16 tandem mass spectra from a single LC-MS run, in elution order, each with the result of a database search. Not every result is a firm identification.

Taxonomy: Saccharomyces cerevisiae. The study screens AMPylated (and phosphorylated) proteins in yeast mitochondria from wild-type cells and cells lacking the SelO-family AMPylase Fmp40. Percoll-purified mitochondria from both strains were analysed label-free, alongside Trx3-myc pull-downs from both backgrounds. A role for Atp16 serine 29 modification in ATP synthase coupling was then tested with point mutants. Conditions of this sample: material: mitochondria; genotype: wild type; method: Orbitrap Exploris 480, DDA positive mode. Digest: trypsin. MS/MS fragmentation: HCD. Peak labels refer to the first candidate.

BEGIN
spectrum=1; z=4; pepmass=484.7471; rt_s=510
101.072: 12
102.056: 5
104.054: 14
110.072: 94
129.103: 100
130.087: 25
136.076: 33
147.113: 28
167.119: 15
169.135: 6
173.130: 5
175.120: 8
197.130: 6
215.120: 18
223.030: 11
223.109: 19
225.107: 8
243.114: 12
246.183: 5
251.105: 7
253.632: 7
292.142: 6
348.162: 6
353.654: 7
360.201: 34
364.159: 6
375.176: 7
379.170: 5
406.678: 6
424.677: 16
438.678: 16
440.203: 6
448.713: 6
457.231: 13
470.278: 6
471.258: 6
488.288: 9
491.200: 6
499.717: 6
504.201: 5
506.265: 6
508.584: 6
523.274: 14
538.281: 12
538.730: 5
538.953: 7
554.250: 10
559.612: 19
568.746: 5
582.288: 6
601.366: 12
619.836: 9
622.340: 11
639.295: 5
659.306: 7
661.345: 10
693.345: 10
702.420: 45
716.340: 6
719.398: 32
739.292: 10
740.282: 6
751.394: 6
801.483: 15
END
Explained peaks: immonium Q at 101.072, immonium E at 102.056, immonium M at 104.054, immonium H at 110.072, y1-H2O+ at 129.103, y1-NH3+ at 130.087, y1+ at 147.113, b2-NH3+ at 243.114, y2+ at 246.183, int(PGH) at 292.142, b10+++ at 379.170, y4-H2O+ at 470.278, y4-NH3+ at 471.258, y4+ at 488.288, b9-NH3++ at 491.200, b9++ at 499.717, y15+++ at 559.612, y5+ at 601.366, y11++ at 619.836, b12-H2O++ at 659.306, y12++ at 693.345, y6+ at 702.420, b13-NH3++ at 716.340, y7+ at 801.483
Proposed sequence: KMPGHM(ox)GNEHVTIQNVK
P(correct): 0.90
Also possible: KM(ox)PGHMGNEHVTIQNVK (0.10)
These differ only in where the modification sits.
Calculated monoisotopic mass: 1934.9455 Da | Neutral mass: 1934.959 Da | Order not shown by the fragments: K1-M2, P3-H5, G7-E9, Q14-N15

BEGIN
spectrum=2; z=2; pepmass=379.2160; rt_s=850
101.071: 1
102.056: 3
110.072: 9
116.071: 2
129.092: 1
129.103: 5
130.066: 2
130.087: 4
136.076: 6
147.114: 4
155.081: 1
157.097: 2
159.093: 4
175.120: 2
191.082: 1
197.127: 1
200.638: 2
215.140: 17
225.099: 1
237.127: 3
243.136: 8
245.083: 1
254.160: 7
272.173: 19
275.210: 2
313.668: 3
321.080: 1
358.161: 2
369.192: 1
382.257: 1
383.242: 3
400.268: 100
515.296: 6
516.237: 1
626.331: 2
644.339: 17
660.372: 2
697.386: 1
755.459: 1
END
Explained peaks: immonium E at 102.056, y1+ at 175.120, a2+ at 215.140, b2+ at 243.136, y6-H2O++ at 313.668, y5+ at 515.296, y6-H2O+ at 626.331, y6+ at 644.339
Proposed sequence: IEPGSVR
P(correct): 0.35
Also possible: anything else (0.65)
Neutral mass: 756.417 Da

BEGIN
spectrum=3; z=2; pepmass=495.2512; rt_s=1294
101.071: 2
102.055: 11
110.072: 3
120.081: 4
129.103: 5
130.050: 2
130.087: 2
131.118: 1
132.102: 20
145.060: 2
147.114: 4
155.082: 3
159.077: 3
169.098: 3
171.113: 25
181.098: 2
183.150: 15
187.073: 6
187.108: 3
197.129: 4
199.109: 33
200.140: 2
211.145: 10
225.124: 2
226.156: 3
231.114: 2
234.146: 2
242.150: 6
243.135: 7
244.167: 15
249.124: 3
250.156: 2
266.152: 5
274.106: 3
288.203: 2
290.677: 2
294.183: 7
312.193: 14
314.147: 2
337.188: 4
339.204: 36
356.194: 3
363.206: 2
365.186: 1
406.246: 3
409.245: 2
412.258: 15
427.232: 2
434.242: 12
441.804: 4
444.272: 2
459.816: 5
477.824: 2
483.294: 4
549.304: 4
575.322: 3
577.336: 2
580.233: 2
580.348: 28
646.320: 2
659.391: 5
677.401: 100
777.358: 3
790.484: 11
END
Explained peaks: immonium Q at 101.071, immonium E at 102.055, y1+ at 132.102, b2-NH3+ at 225.124, b2+ at 242.150, y2-H2O+ at 243.135, b3+ at 356.194, b4+ at 427.232
Proposed sequence: IQNASASGEI
P(correct): 0.60
Also possible: anything else (0.40)
Neutral mass: 988.488 Da

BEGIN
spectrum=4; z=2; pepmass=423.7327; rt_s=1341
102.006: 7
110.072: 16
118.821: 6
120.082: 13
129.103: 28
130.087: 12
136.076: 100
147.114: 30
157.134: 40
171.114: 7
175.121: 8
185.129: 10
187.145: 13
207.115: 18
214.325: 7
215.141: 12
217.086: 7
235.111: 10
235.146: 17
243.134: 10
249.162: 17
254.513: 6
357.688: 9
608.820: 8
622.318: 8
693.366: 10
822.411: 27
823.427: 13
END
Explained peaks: -
Proposed sequence: no peptide assigned
Neutral mass: 845.451 Da

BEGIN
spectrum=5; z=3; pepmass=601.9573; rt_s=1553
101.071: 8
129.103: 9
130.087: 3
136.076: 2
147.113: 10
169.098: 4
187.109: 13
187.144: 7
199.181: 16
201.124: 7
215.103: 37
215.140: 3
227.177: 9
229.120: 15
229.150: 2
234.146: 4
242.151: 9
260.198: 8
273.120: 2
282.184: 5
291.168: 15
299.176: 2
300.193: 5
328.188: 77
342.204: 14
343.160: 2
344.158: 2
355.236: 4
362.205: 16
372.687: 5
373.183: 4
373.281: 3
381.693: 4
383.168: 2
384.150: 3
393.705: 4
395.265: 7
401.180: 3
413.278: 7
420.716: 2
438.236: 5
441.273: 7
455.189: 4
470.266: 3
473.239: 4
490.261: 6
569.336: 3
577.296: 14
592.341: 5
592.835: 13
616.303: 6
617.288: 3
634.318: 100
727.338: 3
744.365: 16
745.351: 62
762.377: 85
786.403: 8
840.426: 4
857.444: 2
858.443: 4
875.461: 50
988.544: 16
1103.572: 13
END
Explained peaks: -
Proposed sequence: not identified
Neutral mass: 1802.850 Da
Several fragments fit a peptide of similar m/z: VDLLQGSQAGSK (2+, m/z 601.82): y1+ at 147.113, b2+ at 215.103, y2+ at 234.146, y3+ at 291.168, b3+ at 328.188, y4+ at 362.205, b4+ at 441.273, y5+ at 490.261, y6+ at 577.296, y7+ at 634.318, y8+ at 762.377, y9+ at 875.461, y10+ at 988.544, y11+ at 1103.572

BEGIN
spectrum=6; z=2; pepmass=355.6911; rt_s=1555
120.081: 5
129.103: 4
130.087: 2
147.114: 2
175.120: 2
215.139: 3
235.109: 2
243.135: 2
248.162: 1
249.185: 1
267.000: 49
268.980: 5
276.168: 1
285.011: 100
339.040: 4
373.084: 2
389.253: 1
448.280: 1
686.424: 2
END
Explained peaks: -
Proposed sequence: no confident match
Neutral mass: 709.368 Da

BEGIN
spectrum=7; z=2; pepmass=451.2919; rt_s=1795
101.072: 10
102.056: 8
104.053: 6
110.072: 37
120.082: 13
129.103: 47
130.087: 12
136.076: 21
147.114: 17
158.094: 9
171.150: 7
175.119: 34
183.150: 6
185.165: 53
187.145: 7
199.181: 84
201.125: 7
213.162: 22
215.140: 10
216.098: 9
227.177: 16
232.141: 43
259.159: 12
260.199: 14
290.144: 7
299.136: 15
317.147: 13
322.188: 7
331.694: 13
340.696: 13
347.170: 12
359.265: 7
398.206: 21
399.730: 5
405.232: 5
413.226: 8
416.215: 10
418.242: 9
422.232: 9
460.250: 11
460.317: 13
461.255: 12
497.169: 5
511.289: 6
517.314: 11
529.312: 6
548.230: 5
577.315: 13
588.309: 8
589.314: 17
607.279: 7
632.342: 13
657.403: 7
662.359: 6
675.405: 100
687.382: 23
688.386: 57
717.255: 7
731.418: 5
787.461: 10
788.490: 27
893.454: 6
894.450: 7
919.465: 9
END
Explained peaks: immonium Q at 101.072, y1-H2O+ at 129.103, y1-NH3+ at 130.087, y1+ at 147.114, a2+ at 199.181, b2+ at 227.177, y2+ at 260.199, int(SQT-H2O) at 299.136, int(SQT) at 317.147, y3+ at 359.265, int(SQTV) at 416.215, y4+ at 460.317, y6-H2O+ at 657.403, y6+ at 675.405, y7+ at 788.490
Proposed sequence: LLSQTVLK
P(correct): 0.95
Calculated monoisotopic mass: 900.5644 Da | Neutral mass: 900.569 Da | Order not shown by the fragments: S3-Q4

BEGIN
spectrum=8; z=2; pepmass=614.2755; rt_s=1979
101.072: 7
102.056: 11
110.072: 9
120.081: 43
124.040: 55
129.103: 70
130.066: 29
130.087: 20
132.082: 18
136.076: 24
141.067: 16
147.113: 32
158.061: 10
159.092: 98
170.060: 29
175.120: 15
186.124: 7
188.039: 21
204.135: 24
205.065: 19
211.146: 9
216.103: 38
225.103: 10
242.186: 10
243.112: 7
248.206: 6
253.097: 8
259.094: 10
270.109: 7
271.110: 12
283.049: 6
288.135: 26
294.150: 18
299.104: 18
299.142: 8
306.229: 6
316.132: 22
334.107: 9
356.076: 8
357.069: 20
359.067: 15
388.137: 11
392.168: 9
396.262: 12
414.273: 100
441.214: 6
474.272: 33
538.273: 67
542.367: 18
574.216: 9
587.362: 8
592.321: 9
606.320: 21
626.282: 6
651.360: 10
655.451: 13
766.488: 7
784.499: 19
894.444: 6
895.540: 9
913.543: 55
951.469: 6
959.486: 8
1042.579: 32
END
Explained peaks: immonium E at 102.056, immonium F at 120.081, y1-H2O+ at 129.103, y1-NH3+ at 130.087, b2-CH4SO+ at 141.067, y1+ at 147.113, b2+ at 205.065, b3-CH4SO+ at 270.109, y2+ at 294.150, b3+ at 334.107, y3+ at 441.214, y4-CH4SO+ at 474.272, y4+ at 538.273, y5-CH4SO+ at 587.362, b6-CH4SO+ at 626.282, y5+ at 651.360, y7+ at 894.444, y8-CH4SO+ at 959.486
Proposed sequence: GM(ox)ENELPFM(ox)K
P(correct): 0.99
Calculated monoisotopic mass: 1226.5311 Da | Neutral mass: 1226.536 Da | Order not shown by the fragments: G1-M2, N4-E5
Probable co-eluting peptide: WEEELKPLGK (2+, m/z 614.84): y2+ at 204.135, b2+ at 316.132, y4+ at 414.273, y5+ at 542.367, b4+ at 574.216, y6+ at 655.451, y7+ at 784.499, y8+ at 913.543, y9+ at 1042.579

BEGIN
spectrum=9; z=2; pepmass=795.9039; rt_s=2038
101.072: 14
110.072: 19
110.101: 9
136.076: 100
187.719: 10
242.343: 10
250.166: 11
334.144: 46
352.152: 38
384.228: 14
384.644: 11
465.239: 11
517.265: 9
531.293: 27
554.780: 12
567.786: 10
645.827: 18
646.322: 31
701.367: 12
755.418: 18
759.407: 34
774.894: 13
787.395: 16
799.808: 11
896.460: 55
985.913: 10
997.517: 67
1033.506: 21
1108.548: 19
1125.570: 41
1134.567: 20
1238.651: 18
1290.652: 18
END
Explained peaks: -
Proposed sequence: unassigned
Neutral mass: 1589.793 Da

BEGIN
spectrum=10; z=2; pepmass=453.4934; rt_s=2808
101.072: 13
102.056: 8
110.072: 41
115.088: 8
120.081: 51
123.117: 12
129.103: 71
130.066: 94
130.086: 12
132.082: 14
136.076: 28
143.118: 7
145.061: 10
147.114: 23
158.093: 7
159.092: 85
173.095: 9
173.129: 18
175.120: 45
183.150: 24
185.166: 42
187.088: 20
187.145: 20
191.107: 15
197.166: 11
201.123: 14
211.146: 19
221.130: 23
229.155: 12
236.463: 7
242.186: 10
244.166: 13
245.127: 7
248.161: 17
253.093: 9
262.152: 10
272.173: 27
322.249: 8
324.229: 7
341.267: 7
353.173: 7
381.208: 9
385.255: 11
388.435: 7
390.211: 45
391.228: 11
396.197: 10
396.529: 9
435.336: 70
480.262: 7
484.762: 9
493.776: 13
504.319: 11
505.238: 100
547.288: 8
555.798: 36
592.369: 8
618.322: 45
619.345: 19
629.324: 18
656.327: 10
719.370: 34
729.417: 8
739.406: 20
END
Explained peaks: -
Proposed sequence: no reliable match
Neutral mass: 904.972 Da

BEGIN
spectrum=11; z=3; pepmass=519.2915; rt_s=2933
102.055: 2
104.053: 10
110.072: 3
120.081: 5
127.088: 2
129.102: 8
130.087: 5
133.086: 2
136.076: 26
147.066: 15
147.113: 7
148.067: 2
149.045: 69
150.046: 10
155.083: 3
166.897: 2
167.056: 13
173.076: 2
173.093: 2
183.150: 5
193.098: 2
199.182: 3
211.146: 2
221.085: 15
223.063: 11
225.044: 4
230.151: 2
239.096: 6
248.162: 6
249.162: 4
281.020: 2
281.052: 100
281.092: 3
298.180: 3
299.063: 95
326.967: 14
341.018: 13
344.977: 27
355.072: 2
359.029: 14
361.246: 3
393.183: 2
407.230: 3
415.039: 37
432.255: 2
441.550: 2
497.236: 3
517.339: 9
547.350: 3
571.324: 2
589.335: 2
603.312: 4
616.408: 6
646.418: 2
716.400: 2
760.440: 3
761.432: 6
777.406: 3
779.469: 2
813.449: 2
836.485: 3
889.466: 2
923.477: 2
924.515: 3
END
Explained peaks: immonium M at 104.053, y1-H2O+ at 129.102, y1-NH3+ at 130.087, immonium Y at 136.076, y1+ at 147.113, y2-H2O+ at 230.151, y2+ at 248.162, y3+ at 361.246, y5+ at 517.339, b5-H2O+ at 571.324, b5+ at 589.335, y6+ at 616.408, b7+ at 777.406, y7+ at 779.469, y8+ at 836.485
Proposed sequence: KYPLSMGYVGVITK
P(correct): 0.90
Calculated monoisotopic mass: 1554.8480 Da | Neutral mass: 1554.853 Da | Order not shown by the fragments: K1-S5, G10-V11

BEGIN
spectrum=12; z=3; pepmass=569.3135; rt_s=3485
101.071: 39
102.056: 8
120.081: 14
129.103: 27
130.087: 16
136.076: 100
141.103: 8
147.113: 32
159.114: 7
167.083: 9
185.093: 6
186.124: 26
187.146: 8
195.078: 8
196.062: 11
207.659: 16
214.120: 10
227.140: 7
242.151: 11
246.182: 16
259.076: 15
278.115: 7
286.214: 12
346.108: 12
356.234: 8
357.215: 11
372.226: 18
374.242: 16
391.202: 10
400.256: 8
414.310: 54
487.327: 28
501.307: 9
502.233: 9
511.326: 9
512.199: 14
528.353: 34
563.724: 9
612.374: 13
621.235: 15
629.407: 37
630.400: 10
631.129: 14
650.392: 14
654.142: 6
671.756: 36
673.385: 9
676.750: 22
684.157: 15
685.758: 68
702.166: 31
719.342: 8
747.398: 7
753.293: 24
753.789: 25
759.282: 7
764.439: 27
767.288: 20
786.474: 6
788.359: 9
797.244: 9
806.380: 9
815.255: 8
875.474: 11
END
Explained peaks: -
Proposed sequence: none found
Neutral mass: 1704.919 Da

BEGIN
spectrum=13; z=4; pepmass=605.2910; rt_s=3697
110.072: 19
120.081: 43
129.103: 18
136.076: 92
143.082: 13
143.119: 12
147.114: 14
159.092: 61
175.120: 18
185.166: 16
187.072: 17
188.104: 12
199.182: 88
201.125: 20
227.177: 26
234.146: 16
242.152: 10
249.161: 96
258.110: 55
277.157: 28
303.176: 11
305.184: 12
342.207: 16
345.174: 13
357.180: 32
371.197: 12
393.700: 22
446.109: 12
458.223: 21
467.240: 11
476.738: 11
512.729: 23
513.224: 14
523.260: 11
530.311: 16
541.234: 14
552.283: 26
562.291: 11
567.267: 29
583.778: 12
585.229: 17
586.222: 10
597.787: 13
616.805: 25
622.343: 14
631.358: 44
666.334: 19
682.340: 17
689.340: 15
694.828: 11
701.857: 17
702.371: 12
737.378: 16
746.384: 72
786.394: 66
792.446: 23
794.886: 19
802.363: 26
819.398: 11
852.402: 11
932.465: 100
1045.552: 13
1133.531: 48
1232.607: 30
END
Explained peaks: immonium H at 110.072, immonium F at 120.081, y1+ at 175.120, a2+ at 188.104, y5++ at 345.174, y6++ at 393.700, y7++ at 467.240, y4+ at 552.283, b10++ at 562.291, y5+ at 689.340, y6+ at 786.394
Proposed sequence: NTMGLIHNLEM(ox)NTFPHFTER
P(correct): 0.65
Also possible: NTM(ox)GLIHNLEMNTFPHFTER (0.25)
These differ only in where the modification sits.
Neutral mass: 2417.135 Da

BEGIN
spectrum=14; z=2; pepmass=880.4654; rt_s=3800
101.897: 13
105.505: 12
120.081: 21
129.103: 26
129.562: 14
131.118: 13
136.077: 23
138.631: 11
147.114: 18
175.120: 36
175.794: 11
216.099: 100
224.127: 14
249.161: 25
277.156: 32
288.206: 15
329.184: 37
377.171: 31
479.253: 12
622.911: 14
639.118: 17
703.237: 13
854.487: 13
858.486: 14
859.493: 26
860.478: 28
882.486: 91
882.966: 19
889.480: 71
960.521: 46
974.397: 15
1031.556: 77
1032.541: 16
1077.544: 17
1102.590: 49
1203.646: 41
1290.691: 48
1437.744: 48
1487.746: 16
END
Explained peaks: -
Proposed sequence: unassigned
Neutral mass: 1758.916 Da

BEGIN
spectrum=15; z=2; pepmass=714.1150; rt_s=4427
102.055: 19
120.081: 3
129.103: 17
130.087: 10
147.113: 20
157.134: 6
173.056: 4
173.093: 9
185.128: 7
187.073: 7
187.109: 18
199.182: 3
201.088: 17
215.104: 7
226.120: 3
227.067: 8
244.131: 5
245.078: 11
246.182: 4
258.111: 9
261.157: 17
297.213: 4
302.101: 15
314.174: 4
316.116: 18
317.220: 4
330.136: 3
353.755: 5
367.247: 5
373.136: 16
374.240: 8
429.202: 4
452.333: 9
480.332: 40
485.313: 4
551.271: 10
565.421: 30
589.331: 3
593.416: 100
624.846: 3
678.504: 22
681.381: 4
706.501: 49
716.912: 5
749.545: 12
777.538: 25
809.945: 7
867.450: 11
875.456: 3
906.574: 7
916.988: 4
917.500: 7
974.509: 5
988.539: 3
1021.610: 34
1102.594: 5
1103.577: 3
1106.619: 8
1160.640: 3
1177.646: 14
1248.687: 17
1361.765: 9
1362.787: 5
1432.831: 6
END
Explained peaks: -
Proposed sequence: unknown
Neutral mass: 1426.215 Da

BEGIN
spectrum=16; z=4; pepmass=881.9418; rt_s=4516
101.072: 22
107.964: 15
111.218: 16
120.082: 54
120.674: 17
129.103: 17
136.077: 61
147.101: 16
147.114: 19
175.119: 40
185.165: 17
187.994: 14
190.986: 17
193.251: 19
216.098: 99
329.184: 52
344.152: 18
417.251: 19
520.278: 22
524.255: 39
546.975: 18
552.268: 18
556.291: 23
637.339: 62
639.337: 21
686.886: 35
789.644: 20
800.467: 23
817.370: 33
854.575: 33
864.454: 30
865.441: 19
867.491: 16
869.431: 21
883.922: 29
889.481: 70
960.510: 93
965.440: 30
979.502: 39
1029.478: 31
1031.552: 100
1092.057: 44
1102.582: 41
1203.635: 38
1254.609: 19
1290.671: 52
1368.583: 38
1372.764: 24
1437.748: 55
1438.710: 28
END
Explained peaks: -
Proposed sequence: unknown
Neutral mass: 3523.738 Da